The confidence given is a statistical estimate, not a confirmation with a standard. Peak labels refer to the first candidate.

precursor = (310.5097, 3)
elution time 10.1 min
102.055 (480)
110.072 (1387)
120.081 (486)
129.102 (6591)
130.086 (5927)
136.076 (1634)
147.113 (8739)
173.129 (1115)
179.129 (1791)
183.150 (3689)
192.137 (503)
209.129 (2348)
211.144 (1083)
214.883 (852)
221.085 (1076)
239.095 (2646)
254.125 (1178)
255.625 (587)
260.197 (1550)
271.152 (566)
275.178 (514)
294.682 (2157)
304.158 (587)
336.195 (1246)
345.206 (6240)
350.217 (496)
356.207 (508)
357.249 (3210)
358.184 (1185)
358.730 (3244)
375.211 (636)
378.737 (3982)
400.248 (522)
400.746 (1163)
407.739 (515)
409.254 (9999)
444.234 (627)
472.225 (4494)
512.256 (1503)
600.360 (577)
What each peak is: 147.113 (y1) | 260.197 (y2) | 357.249 (y3) | 179.129 (y3++) | 271.152 (b2) | 358.184 (b3) | 472.225 (b4) | 129.102 (y1-H2O) | 130.086 (y1-NH3) | 254.125 (b2-NH3) | 444.234 (a4)
Best hit: NRSNTPIK
Conf.: 0.99
Modified residues: none | Cleavages seen: 6 of 7 | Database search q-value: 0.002 | Measured neutral mass: 928.507 Da

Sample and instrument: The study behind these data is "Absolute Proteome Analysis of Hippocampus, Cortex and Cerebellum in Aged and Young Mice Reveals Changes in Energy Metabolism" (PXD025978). The analysed material came from Mus musculus. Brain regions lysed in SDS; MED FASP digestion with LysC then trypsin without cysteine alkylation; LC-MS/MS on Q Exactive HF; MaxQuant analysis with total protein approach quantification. Conditions of this sample: strain: C57BL/10J; extract: SDS lysate, MED FASP LysC and trypsin digest. The sample was digested using trypsin. Which instrument and fragmentation? Q Exactive HF and HCD.